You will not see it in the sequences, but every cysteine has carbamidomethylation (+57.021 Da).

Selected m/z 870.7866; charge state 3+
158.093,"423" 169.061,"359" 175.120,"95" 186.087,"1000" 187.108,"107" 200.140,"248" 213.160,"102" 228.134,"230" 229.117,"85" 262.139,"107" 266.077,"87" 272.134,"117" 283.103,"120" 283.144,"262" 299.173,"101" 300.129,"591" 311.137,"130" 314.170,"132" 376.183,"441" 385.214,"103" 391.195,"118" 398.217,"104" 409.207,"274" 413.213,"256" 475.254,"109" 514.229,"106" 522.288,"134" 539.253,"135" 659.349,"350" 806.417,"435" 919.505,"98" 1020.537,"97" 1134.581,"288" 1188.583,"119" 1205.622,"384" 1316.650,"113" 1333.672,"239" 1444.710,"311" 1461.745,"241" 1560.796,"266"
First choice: NANLYFLDVVQQANTIFHLFDK
ID confidence: 99%
Modified residues: none
Molecular formula: C122H180N30O34
Monoisotopic mass: 2609.3278 Da
Cleavages seen: 15 of 21
Source protein: Exocyst complex component 5 (EXOC5, O00471)
Position in protein: 477-498
Protein's organism: Homo sapiens
Precursor neutral mass: 2609.338 Da
Annotation:
158.093,"423" [a2] 169.061,"359" [b2-NH3] 175.120,"95" [unassigned] 186.087,"1000" [b2] 187.108,"107" [unassigned] 200.140,"248" [internal-NL-CO] 213.160,"102" [unassigned] 228.134,"230" [internal-NL] 229.117,"85" [internal-LD] 262.139,"107" [y2] 266.077,"87" [unassigned] 272.134,"117" [a3] 283.103,"120" [b3-NH3] 283.144,"262" [internal-YF-CO] 299.173,"101" [internal-ANL] 300.129,"591" [b3] 311.137,"130" [internal-YF] 314.170,"132" [internal-DVV] 376.183,"441" [internal-FLD] 385.214,"103" [unassigned] 391.195,"118" [y3-H2O] 398.217,"104" [internal-IFH] 409.207,"274" [y3] 413.213,"256" [b4] 475.254,"109" [internal-FLDV] 514.229,"106" [unassigned] 522.288,"134" [y4] 539.253,"135" [unassigned] 659.349,"350" [y5] 806.417,"435" [y6] 919.505,"98" [y7] 1020.537,"97" [y8] 1134.581,"288" [y9] 1188.583,"119" [unassigned] 1205.622,"384" [y10] 1316.650,"113" [y11-NH3] 1333.672,"239" [y11] 1444.710,"311" [y12-NH3] 1461.745,"241" [y12] 1560.796,"266" [y13]

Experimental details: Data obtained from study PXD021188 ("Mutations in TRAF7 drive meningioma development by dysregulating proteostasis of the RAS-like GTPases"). The sample comes from Homo sapiens. For digestion, trypsin was used. Run on Q Exactive HF.